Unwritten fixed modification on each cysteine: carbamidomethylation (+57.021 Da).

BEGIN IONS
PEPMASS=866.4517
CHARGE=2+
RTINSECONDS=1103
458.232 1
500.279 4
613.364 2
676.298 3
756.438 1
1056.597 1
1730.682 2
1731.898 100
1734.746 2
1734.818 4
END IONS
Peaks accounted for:
500.28,y4
613.36,y5 +I
1056.60,y10
676.30,b6
1731.90,prec
Proposed sequence: (pyro)-QVNDHVSTIAAIPEVR
Confidence: 60%
Not ruled out: another sequence or form (40%)

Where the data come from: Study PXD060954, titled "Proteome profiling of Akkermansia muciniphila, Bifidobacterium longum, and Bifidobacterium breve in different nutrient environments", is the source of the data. This sample is of Akkermansia muciniphila ATCC BAA-835 origin. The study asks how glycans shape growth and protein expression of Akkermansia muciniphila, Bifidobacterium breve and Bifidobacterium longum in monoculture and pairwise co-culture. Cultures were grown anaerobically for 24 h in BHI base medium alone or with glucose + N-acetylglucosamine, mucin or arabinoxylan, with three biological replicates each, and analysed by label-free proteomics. Recorded for this sample: strain: ATCC BAA-835; treatment: monoculture; medium: BHI base medium; material: cell pellet; time: 24 h. Enzyme: trypsin. Run on timsTOF Pro.